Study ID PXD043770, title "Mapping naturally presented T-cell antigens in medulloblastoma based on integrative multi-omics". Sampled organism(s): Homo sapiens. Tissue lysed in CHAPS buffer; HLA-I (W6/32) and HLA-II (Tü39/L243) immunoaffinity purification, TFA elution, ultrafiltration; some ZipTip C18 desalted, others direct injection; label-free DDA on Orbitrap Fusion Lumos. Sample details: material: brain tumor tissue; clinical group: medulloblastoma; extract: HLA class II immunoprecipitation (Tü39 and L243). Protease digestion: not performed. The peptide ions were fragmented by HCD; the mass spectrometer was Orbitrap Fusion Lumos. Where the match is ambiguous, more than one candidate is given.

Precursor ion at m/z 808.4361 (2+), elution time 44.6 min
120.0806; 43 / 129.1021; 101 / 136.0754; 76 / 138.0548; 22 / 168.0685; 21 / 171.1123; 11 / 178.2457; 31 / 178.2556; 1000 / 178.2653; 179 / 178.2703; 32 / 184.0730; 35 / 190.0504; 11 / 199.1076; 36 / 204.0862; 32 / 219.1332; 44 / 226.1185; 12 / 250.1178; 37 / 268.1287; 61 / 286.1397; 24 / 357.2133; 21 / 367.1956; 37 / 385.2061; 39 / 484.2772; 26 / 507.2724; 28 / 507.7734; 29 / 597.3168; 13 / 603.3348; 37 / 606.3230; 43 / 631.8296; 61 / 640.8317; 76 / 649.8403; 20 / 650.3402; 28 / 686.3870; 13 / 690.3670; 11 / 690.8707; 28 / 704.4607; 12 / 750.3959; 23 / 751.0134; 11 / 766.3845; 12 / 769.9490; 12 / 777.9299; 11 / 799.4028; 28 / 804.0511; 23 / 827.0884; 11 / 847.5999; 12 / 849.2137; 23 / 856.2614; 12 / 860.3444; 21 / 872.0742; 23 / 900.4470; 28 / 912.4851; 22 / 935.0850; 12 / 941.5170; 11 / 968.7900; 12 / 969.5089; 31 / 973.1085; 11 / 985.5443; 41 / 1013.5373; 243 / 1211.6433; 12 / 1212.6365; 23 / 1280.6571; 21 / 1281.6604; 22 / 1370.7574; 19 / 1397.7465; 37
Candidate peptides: {"TPASSRAQTLPTSVVT": "85%", "TPSASRAQTLPTSVVT": "5%"}
Two adjacent residues could be the other way round.
Mods: none; Chemical formula: C68H118N20O25; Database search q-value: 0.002; Organism: Homo sapiens; Precursor neutral mass: 1614.858 Da; Residues whose order the peaks leave open: T1-P2, A3-Q8, P11-T12, V15-T16
Assigned peaks under the best match: 219.13: y2; 603.33: y6; 199.11: b2; 799.40: b8; 900.45: b9; 1013.54: b10; 507.27: b10++; 1211.64: b12; 606.32: b12++; 649.84: b13++; 1397.75: b14; 597.32: b12-H2O++; 1280.66: b13-H2O; 1281.66: b13-NH3; 640.83: b13-H2O++; 690.37: b14-H2O++; 690.87: b14-NH3++; 171.11: a2; 985.54: a10; 268.13: int(PTS-H2O); 286.14: int(PTS); 385.21: int(PTSV); 484.28: int(PTSVV); 507.77: b10++ 13C; 650.34: b13++ 13C